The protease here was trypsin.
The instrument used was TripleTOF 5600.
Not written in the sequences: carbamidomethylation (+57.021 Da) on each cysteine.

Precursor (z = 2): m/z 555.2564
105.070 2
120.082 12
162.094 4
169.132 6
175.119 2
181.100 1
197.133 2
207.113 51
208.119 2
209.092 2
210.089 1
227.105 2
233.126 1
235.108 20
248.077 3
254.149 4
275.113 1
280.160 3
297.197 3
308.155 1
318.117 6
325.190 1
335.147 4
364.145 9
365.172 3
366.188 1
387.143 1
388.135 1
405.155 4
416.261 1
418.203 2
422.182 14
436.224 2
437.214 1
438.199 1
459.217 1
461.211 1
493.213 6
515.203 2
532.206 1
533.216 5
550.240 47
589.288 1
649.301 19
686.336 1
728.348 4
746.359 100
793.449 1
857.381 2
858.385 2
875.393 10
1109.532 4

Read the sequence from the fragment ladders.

At charge 2+, a precursor m/z of 555.2564 gives a neutral mass of 1108.498 Da.

y-ion series, C-terminus onward, starting at 19.018 (water plus a proton):
y1 175.119: +156.101 = R
y2 335.147: +160.028 = C(+57.02)
y3 422.182: +87.035 = S
y4 493.213: +71.031 = A
y5 550.240: +57.027 = G
y6 649.301: +99.061 = V
y7 746.359: +97.058 = P
y8 875.393: +129.034 = E
Difference between MH+ and the last y ion: 234.11 = a mass that would fit A + Y, or F + S, or H + P

b-ion ladder, read starting at the N-terminus, from a single proton (1.007):
b2 235.108: +234.101 = a mass that would fit A + Y, or F + S, or H + P
b3 364.145: +129.037 = E
b4 461.211: +97.066 = P

Partial sequence: <gap 234.101>EPVGASCR.

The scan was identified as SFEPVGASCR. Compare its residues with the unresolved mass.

234.101 = SF (calculated 234.100)
The whole peptide comes to 1108.497 Da, against 1108.498 measured.

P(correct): 0.99
Matched peaks:
imm F 120.08
y1 175.12
a2 207.11
a2 M+1 208.12
b2 235.11
int(PVG) 254.15
y2-17 318.12
y2 335.15
b3 364.15
y7-17^2+ 365.17
y3-17 405.16
y3 422.18
y8^2+ 438.20
b4 461.21
y4 493.21
y5-17 533.22
y5 550.24
y6 649.30
y7-18 728.35
y7 746.36
y8-18 857.38
y8-17 858.39
y8 875.39